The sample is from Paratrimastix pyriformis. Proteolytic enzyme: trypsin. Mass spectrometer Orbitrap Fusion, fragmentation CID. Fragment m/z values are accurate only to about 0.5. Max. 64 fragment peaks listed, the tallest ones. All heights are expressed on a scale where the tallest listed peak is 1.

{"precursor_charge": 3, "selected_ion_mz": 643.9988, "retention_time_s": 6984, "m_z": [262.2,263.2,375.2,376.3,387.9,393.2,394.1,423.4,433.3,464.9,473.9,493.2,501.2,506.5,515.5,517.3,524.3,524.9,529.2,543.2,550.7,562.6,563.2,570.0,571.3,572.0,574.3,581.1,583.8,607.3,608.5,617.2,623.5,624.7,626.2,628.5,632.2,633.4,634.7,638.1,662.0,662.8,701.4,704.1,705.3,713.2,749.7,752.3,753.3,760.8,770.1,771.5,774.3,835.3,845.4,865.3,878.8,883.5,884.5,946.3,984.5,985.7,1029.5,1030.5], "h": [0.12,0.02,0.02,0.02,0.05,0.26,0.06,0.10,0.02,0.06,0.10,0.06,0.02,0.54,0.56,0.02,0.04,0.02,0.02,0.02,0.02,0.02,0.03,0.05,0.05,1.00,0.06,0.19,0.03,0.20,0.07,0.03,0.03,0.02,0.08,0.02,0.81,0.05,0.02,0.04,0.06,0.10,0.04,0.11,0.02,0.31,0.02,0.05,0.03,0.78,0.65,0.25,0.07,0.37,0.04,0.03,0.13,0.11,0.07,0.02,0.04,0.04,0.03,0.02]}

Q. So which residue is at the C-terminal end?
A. Arginine (R).

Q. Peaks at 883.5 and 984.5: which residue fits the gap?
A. The two peaks differ by 101.0; this matches threonine (T), residue mass 101.0.

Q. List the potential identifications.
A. (tmt)-SAEGAEATTLYTLMSR (0.99)

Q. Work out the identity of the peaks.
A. 262.2 is y2, 375.2 is y3-H2O, 393.2 is y3, 394.1 is y3 isotope, 423.4 is b7++, 473.9 is b8++, 506.5 is y4, 515.5 is b9-H2O++, 517.3 is b3, 524.3 is b9++, 572.0 is b10-H2O++, 574.3 is b4, 581.1 is b10++, 607.3 is y5, 662.8 is b11++, 704.1 is b12-H2O++, 713.2 is b12++, 752.3 is y6-H2O, 760.8 is b13-H2O++, 774.3 is b6, 835.3 is b14++, 845.4 is b7, 878.8 is b15++, 883.5 is y7, 884.5 is y7 isotope, 984.5 is y8, 1029.5 is b9-H2O, 1030.5 is b9-H2O isotope

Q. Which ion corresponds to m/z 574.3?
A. m/z 574.3 is labelled b4, which refers to the first 4 residues (SAEG), charge 1+.

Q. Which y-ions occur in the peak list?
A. y2, y3, y4, y5, y7 and y8.

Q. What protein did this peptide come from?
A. aspartyl aminopeptidase (PAPYR_2883, A0ABQ8UV87), residues 278 to 293.